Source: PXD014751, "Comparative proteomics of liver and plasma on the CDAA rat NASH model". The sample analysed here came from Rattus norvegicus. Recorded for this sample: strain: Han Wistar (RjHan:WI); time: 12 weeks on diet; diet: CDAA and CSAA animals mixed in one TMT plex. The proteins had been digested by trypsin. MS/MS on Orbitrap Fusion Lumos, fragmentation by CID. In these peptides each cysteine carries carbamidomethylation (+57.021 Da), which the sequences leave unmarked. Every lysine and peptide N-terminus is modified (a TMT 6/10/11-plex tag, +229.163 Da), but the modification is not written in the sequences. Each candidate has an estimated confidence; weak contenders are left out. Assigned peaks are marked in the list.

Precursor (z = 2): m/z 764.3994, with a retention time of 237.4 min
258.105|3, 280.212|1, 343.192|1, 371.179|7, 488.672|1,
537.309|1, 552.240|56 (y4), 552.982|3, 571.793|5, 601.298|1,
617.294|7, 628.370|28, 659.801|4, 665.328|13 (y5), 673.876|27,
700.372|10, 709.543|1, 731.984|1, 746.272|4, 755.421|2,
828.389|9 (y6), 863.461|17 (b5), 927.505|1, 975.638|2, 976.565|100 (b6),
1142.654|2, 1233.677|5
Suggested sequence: EEIVYLPCIY
Confidence in the match: 85%
Close rivals: other, 15%
Modifications: only the fixed ones
Explained intensity: 62%
Backbone bonds with an ion: 3 of 9
Species: Rattus norvegicus
Neutral mass: 1526.784 Da
Termini: one end was not made by the enzyme
Residues the ladder does not order: E1-V4, P7-Y10